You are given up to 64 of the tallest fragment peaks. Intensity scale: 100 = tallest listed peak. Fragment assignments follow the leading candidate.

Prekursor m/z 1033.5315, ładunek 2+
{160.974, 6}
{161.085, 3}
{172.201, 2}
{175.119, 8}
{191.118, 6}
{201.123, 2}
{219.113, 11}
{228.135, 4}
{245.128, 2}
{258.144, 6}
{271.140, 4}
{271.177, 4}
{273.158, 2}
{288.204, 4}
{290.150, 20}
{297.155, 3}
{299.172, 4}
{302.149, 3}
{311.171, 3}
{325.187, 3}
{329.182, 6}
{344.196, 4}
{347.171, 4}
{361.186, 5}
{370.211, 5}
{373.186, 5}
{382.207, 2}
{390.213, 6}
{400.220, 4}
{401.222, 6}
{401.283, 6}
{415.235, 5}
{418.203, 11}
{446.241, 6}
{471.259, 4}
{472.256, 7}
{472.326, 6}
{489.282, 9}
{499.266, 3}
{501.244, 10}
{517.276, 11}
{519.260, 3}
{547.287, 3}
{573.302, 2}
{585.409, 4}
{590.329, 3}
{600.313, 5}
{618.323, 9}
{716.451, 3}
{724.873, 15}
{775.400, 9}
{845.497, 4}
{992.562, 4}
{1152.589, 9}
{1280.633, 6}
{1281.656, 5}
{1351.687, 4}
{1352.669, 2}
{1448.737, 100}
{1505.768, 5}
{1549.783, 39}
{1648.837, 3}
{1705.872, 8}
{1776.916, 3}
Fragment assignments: 175.12 [y1 +R], 288.20 [y2 +I], 401.28 [y3 +L], 472.33 [y4 +A], 585.41 [y5 +L], 716.45 [y6 +M], 845.50 [y7 +E], 992.56 [y8 +F], 1152.59 [y9 +C(+57.02)], 1280.63 [y10 +Q], 1351.69 [y11 +A], 1448.74 [y12 +P], 724.87 [y12++], 1549.78 [y13 +T], 775.40 [y13++], 1648.84 [y14 +V], 1705.87 [y15 +G], 1776.92 [y16 +A], 219.11 [b2 +AF], 290.15 [b3 +A], 361.19 [b4 +A], 418.20 [b5 +G], 517.28 [b6 +V], 618.32 [b7 +T], 271.18 [y2-NH3], 499.27 [b6-H2O], 600.31 [b7-H2O], 191.12 [a2], 390.21 [a5], 489.28 [a6], 590.33 [a7], 201.12 [int. VT], 228.14 [int. AGV], 258.14 [int. GVT], 297.16 [int. PAQ], 299.17 [int. AAGV], 329.18 [int. AGVT], 347.17 [int. FAAG]
Possible peptides:
1. AFAAGVTPAQC(+57.02)FEMLALIR, probability 0.99
Calculated monoisotopic mass: 2065.0489 Da
Explained intensity: 78%
Bonds covered: 17 of 18
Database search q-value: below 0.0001
Source protein: Tryptophan synthase alpha chain (trpA, Q8X7B5)

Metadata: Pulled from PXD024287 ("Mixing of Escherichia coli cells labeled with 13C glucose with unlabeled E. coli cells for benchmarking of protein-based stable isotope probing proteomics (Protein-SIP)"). Taxonomy: Escherichia coli. Conditions of this sample: strain: K-12; material: cell pellet; medium: M9 minimal medium with glucose. The sample was digested using trypsin. Measured on Q Exactive Plus (HCD).